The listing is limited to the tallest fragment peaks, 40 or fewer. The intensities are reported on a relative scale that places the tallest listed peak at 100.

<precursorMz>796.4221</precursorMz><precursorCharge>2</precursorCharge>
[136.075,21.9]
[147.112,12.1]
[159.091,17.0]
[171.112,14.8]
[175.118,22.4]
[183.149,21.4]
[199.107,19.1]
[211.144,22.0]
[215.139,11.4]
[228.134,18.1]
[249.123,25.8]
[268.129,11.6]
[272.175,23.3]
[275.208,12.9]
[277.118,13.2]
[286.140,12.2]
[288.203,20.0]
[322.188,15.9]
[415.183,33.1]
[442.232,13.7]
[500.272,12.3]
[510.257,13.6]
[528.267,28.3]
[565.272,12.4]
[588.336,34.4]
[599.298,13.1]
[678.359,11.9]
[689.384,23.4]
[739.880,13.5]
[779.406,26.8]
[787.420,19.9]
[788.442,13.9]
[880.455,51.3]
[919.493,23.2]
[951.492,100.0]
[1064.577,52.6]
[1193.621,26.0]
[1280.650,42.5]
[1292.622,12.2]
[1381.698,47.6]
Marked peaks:
175.118: y1
322.188: y2
565.272: y4
678.359: y5
779.406: y6
880.455: y7
951.492: y8
1064.577: y9
1193.621: y10
1280.650: y11
1381.698: y12
739.880: y13^2+
211.144: b2
528.267: b5
510.257: b5-H2O
183.149: a2
500.272: a5
787.420: p-H2O^2+
171.112: internal PT-CO
199.107: internal PT
215.139: internal TI
228.134: internal IN
249.123: internal EF-CO
268.129: internal PTS-H2O
277.118: internal EF
286.140: internal PTS
415.183: internal PTSE
Candidate peptides:
- LPTSEIATTINEFR (99%)
Chemical formula: C70H114N18O24 | Theoretical neutral mass: 1590.8253 Da | Precursor error: +2.7 ppm | Matched intensity: 74% | Backbone bonds with an ion: 12 of 13 | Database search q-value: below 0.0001

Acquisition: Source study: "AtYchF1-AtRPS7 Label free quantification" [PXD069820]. Sample source (organism): Arabidopsis thaliana. For digestion, trypsin was used. Acquisition details: instrument Orbitrap Fusion Lumos, fragmentation HCD.